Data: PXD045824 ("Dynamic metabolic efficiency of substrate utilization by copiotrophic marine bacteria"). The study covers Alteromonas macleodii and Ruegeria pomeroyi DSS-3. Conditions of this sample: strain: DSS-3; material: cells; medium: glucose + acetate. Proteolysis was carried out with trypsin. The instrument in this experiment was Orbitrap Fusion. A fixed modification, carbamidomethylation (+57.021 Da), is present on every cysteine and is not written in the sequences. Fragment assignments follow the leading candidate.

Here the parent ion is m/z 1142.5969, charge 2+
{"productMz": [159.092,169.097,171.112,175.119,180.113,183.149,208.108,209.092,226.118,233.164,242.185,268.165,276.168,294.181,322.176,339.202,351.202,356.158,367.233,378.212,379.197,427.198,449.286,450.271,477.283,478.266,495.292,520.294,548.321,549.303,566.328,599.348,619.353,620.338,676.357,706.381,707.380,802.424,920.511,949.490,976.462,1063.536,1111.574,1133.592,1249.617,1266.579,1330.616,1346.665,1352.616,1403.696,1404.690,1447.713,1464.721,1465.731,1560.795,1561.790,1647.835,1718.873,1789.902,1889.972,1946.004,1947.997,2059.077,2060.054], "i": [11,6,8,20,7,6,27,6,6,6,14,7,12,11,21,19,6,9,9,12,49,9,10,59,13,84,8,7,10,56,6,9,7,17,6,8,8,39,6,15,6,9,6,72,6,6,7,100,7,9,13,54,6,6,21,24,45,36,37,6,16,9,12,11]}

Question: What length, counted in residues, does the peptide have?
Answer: Peptide length = 21 residues.

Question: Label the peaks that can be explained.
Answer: y1 175.12; y2 276.17; y4 520.29; y7 802.42; y8 949.49; y9 1063.54; y10 1249.62; y11 1346.67; y12 1447.71; y13 1560.80; y14 1647.84; y15 1718.87; y16 1789.90; y18 1946.00; y19 2059.08; b2 226.12; b3 339.20; b5 495.29; b6 566.33; b2-H2O 208.11; b2-NH3 209.09; b3-NH3 322.18; b4-H2O 378.21; b4-NH3 379.20; b5-H2O 477.28; b5-NH3 478.27; b6-H2O 548.32; b6-NH3 549.30; b7-H2O 619.35; b7-NH3 620.34; b8-H2O 706.38; b8-NH3 707.38; b10-H2O 920.51; b14-NH3 1465.73; precursor-H2O(2+) 1133.59; internal-IG 171.11; internal-PIG 268.17; internal-PIGV 367.23; imm(W) 159.09; y13+i 1561.79

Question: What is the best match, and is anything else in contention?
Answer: QPIGVAASITPWNFPNAMITR (almost certain)

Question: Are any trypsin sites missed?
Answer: The peptide contains none.

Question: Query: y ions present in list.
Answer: y1, y2, y4, y7, y8, y9, y10, y11, y12, y13, y14, y15, y16, y18 and y19.

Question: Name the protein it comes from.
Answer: Succinate-semialdehyde dehydrogenase (gabD-2, Q5LN84, Ruegeria pomeroyi), residues 165 to 185.

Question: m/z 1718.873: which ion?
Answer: The peak at m/z 1718.873 is assigned to y15, which represents the last 15 residues (ASITPWNFPNAMITR), charge 1+.